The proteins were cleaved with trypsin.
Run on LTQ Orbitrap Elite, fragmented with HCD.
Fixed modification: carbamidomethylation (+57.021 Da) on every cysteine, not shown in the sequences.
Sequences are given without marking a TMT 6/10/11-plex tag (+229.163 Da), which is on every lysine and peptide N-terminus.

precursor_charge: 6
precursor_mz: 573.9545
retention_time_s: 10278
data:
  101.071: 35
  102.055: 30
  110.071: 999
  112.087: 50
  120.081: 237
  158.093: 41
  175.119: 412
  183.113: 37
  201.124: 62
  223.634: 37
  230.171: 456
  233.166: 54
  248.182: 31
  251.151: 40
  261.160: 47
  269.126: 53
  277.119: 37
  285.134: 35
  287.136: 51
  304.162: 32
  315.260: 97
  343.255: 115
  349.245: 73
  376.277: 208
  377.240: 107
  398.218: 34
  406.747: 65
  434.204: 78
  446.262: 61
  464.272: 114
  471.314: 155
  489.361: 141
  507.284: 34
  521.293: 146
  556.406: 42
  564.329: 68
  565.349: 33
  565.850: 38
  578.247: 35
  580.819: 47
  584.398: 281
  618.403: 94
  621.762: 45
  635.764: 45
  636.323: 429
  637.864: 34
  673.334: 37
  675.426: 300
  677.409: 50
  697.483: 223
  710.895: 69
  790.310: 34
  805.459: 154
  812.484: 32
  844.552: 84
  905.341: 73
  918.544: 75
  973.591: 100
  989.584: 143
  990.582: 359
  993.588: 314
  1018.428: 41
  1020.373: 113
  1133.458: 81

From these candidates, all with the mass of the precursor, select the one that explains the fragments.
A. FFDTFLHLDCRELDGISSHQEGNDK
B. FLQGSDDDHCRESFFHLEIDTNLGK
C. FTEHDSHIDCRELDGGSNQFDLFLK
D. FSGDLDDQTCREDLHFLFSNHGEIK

Selected: D, FSGDLDDQTCREDLHFLFSNHGEIK.

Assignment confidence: confident, 99%
Fragment assignments: Imm-Q = 101.07 | Imm-E = 102.06 | Imm-H = 110.07 | Imm-R-NH3 = 112.09 | Imm-F = 120.08 | intact tag = 230.17 | int FL-CO = 233.17 | int LH = 251.15 | int FL = 261.16 | int HF = 285.13 | a1 = 349.25 | y1 = 376.28 | b1 = 377.24 | int LHF = 398.22 | y5++ = 406.75 | b2-H2O = 446.26 | b2 = 464.27 | y2 = 489.36 | y7++ = 507.28 | b3 = 521.29 | y8++ = 580.82 | y3 = 618.40 | b4 = 636.32 | y4 = 675.43 | y10++ = 710.90 | y5 = 812.48
Likely interfering peptide: IQLIFER (2+, m/z 574.36): y1 = 175.12 | y2 = 304.16 | b2 = 471.31 | b3 = 584.40 | b4 = 697.48 | y6 = 805.46 | b5 = 844.55 | b6 = 973.59